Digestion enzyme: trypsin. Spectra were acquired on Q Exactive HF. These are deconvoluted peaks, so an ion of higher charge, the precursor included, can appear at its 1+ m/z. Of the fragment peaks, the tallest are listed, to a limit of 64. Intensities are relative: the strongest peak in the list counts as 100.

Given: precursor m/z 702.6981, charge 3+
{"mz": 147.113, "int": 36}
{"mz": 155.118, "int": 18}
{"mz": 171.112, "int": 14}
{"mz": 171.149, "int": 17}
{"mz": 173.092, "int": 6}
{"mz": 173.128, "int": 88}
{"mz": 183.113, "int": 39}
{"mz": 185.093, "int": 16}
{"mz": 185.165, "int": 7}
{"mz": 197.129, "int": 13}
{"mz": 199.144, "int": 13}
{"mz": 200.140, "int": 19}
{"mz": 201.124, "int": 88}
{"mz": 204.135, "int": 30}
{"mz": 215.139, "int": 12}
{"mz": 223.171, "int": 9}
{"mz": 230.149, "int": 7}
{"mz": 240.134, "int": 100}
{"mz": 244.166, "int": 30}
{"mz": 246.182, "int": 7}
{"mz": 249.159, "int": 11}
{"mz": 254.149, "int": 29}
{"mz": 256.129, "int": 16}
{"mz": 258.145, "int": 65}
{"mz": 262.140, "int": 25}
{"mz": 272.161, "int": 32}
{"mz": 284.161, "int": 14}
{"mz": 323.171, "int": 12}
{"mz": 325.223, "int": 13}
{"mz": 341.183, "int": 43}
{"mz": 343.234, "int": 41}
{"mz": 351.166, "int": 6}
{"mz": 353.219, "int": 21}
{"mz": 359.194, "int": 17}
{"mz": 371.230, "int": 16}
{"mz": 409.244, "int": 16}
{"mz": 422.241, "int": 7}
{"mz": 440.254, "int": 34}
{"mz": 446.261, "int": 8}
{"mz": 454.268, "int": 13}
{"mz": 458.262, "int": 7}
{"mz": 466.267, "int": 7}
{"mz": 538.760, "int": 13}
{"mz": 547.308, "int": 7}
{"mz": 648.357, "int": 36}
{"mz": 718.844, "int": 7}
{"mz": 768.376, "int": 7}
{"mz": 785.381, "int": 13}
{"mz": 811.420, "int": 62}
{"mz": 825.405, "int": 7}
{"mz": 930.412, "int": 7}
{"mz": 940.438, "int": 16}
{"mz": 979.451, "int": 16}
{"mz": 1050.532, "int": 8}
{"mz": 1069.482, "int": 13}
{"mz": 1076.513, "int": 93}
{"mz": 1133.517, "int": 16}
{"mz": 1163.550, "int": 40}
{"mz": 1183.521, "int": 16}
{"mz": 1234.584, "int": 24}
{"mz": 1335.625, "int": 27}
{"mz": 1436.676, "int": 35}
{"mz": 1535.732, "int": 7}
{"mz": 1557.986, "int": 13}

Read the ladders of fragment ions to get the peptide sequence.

The precursor ion at m/z 702.6981 carries charge 3+, so its neutral mass is 2105.072 Da.

Start at 19.018 (water plus a proton) and follow the y series from the C-terminus:
y1 147.113: +128.095 = K
y2 246.182: +99.069 = V
y3 409.244: +163.062 = Y
y 785.381: +376.137 = an open gap
y 979.451: +194.070 = H(+57.02)
y 1076.513: +97.062 = P
y 1163.550: +87.037 = S
y 1234.584: +71.034 = A
y 1335.625: +101.041 = T
y 1436.676: +101.051 = T
y 1535.732: +99.056 = V
Remainder from the last y ion to MH+: 570.35 = an open gap

The b-ion series, read from the N-terminus, with a start of 1.007 (one proton):
b2 201.124: +200.117 = a gap consistent with L/I + S, or T + V
b3 258.145: +57.021 = G
b4 371.230: +113.085 = L/I

Given the precursor mass, the b ion at 371.230 and the y ion at 1535.732 break bonds that are 200.13 apart: a gap consistent with L/I + S, or T + V

Result: [200.117]GL[200.13]VTTASPH[+57.0215][376.137]YVK, incomplete where a mass is shown. Read L as L or I.

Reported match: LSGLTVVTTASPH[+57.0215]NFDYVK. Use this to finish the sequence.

LS accounts for the 200.117 gap (calc. 200.116).
TV accounts for the 200.13 gap (calc. 200.116).
NFD accounts for the 376.137 gap (calc. 376.138).
Its calculated mass is 2105.079 Da, and the precursor gives 2105.072.

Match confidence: probable, 90%
Fragment matches: 147.113 -> y1, 246.182 -> y2, 409.244 -> y3, 785.381 -> y6, 979.451 -> y7, 1076.513 -> y8, 538.760 -> y8^2+, 1163.550 -> y9, 1234.584 -> y10, 1335.625 -> y11, 1436.676 -> y12, 718.844 -> y12^2+, 1535.732 -> y13, 768.376 -> y13^2+, 201.124 -> b2, 258.145 -> b3, 371.230 -> b4, 183.113 -> b2-18, 240.134 -> b3-18, 353.219 -> b4-18, 454.268 -> b5-18, 173.128 -> a2, 230.149 -> a3, 343.234 -> a4, 171.112 -> GL internal, 171.149 -> VV-28 internal, 173.092 -> TA internal, 185.093 -> SP internal, 197.129 -> LT-18 internal, 199.144 -> VV internal, 215.139 -> LT internal, 254.149 -> GLT-18 internal, 256.129 -> ASP internal, 272.161 -> GLT internal, 359.194 -> SGLT internal